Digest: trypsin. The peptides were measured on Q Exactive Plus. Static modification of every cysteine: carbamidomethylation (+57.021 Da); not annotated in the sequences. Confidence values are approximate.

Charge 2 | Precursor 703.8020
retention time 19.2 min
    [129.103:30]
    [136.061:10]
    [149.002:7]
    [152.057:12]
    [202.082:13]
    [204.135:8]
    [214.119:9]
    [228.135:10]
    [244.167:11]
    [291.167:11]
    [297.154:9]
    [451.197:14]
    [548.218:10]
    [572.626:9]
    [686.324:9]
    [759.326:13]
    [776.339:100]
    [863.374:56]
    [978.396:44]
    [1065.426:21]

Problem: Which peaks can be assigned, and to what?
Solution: y7+ (776.339); y8+ (863.374); y9+ (978.396); y1-H2O+ (129.103); y10+ (1065.426); y4+ (451.197); NS internal (202.082); y3+ (291.167); y5-NH3+ (548.218); b3+ (228.135); VN internal (214.119); y2+ (204.135)

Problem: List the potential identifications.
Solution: AGVNSDSPNNCSGK
Reliability: 99%

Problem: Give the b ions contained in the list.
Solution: b3.

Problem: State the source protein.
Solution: Lysine-specific demethylase 3A (KDM3A, Q9Y4C1), residues 457 to 470.

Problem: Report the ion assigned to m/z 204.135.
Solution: The ion y2+ gives the peak at m/z 204.135; it corresponds to the last 2 residues (GK), charge 1+.

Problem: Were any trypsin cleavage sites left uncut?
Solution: None.